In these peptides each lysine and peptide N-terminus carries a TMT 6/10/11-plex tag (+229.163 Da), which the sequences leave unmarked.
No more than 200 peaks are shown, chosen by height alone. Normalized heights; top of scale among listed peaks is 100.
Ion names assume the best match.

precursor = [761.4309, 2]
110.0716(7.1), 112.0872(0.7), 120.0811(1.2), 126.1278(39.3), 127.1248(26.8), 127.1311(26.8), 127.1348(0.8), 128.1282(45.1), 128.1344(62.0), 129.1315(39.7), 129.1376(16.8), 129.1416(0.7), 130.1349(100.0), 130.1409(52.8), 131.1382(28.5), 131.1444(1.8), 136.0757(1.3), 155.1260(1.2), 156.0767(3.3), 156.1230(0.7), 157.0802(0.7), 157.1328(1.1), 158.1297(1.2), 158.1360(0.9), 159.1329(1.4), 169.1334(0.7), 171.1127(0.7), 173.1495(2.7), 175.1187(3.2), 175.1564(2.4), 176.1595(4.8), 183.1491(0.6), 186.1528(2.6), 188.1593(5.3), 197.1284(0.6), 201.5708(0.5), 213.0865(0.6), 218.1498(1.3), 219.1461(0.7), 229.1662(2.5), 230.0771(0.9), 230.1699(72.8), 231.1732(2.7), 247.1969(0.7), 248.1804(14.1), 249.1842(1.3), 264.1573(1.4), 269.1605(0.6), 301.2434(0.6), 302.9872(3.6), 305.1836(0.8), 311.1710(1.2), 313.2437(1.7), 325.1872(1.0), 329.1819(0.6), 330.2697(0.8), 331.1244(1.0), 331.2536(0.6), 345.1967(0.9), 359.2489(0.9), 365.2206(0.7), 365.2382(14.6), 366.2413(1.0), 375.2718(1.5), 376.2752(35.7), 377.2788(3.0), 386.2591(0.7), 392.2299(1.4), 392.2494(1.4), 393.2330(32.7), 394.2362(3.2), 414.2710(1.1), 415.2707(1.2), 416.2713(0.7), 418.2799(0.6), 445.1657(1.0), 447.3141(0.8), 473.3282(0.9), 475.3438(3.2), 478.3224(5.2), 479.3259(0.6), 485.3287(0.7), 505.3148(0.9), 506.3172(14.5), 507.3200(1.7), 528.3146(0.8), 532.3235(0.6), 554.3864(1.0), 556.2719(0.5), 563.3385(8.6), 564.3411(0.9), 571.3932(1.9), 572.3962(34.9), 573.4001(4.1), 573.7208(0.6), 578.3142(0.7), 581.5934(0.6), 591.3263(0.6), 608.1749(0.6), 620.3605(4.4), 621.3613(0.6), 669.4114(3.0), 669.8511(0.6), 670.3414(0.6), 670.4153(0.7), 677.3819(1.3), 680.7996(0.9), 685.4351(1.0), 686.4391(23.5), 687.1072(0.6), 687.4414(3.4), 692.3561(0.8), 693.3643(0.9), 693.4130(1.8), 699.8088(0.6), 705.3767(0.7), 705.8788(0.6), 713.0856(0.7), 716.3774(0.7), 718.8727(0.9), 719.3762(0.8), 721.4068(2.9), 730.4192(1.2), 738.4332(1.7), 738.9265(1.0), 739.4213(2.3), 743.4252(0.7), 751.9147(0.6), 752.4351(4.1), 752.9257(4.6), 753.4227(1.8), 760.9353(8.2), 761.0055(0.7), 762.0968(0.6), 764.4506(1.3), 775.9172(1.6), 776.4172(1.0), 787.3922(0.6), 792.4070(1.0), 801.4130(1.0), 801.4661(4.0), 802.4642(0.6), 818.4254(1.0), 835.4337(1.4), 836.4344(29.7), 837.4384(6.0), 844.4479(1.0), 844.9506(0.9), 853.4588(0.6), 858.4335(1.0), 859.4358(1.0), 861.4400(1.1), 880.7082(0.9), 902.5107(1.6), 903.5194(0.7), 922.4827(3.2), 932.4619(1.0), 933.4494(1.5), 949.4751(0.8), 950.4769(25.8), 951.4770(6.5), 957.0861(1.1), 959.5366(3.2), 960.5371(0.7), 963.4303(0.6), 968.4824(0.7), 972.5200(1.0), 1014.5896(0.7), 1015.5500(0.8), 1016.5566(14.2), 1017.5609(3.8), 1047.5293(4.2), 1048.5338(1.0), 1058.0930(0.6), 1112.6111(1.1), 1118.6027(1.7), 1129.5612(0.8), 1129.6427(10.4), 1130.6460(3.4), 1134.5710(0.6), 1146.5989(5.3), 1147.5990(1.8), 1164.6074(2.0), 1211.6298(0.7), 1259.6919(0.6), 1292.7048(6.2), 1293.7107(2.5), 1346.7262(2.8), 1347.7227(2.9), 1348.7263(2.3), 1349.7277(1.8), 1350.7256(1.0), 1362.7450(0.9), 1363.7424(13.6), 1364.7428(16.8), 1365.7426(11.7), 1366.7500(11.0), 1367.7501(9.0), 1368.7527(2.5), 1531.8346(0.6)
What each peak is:
reporter: 126.1278
reporter: 127.1248
reporter: 127.1311
reporter: 127.1348
reporter: 128.1282
reporter: 128.1344
reporter: 129.1315
reporter: 129.1376
reporter: 129.1416
reporter: 130.1349
reporter: 130.1409
reporter: 131.1382
reporter: 131.1444
Imm-Y: 136.0757
int(PV-CO): 169.1334
int(LG): 171.1127
int(PV): 197.1284
int(DN): 230.0771
tag ion: 230.1699
tag ion+i: 231.1732
int(NPV): 311.1710
int(LGGT): 329.1819
int(TDN): 331.1244
y1-NH3: 359.2489
a1: 365.2382
a1+i: 366.2413
y1: 376.2752
y1+i: 377.2788
y5-H2O^2: 392.2299
b1: 393.2330
b1+i: 394.2362
y2: 475.3438
a2: 478.3224
a2+i: 479.3259
b2: 506.3172
b2+i: 507.3200
y3-H2O: 554.3864
b3: 563.3385
b3+i: 564.3411
y3: 572.3962
y3+i: 573.4001
b4: 620.3605
b4+i: 621.3613
y4-NH3: 669.4114
y4-NH3+i: 670.4153
y4: 686.4391
y4+i: 687.4414
a5: 693.4130
b5: 721.4068
parent-H2O^2: 752.4351
parent-NH3^2: 752.9257
parent-NH3^2+i: 753.4227
y5: 801.4661
y5+i: 802.4642
b6-H2O: 818.4254
b6: 836.4344
b6+i: 837.4384
y6: 902.5107
y6+i: 903.5194
a7: 922.4827
b7-H2O: 932.4619
b7-NH3: 933.4494
b7: 950.4769
b7+i: 951.4770
y7: 959.5366
y7+i: 960.5371
y8: 1016.5566
y8+i: 1017.5609
b8: 1047.5293
b8+i: 1048.5338
y9-NH3: 1112.6111
a9: 1118.6027
b9-NH3: 1129.5612
y9: 1129.6427
y9+i: 1130.6460
b9: 1146.5989
b9+i: 1147.5990
Peptide call: YLGGTDNPVK
P(correct): 99%
Modifications: only the fixed ones; Monoisotopic mass: 1520.8604 Da; Share of listed intensity explained: 79%; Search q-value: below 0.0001; Organism: Equus caballus; Residues whose order the peaks leave open: none

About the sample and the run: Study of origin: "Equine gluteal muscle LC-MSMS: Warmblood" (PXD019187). The analysed material came from Equus caballus. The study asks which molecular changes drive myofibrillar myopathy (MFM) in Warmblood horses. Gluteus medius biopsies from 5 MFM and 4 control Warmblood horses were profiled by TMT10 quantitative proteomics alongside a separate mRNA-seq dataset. Recorded for this sample: strain: Warmblood; material: gluteus medius muscle; mixed groups: myofibrillar myopathy and control horses in one TMT10 set; extract: RIPA buffer protein extract, tryptic peptides. Digestion of the proteins employed trypsin. MS/MS acquired on Q Exactive HF.